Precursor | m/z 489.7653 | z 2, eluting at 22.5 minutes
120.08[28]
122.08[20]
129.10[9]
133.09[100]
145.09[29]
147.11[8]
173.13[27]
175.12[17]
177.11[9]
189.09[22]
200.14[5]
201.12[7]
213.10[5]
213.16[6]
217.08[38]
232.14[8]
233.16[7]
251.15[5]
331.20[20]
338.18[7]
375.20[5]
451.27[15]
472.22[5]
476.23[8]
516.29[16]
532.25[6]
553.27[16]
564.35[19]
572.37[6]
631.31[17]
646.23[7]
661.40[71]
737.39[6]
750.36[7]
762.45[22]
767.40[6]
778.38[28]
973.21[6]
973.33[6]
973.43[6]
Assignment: SETPLIYR
Probability correct: 99%
Alternative assignments: nothing close
Elemental formula: C44H71N11O14 | Calculated mass: 977.5182 Da | Mass error: -2.2 ppm | Intensity explained: 35% | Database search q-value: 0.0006 | Protein's organism: Spironucleus salmonicida
Peaks accounted for: 175.12 y(1) +R, 338.18 y(2) +Y, 451.27 y(3) +I, 564.35 y(4) +L, 661.40 y(5) +P, 331.20 y(5)^2, 762.45 y(6) +T, 217.08 b(2) +SE, 189.09 a(2)

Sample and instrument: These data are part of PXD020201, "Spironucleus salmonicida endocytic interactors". Species of origin: Spironucleus salmonicida. Sample conditions: extract: native anti-HA co-immunoprecipitation eluate. Cleavage enzyme: trypsin. The mass spectrometer was Orbitrap Fusion Lumos.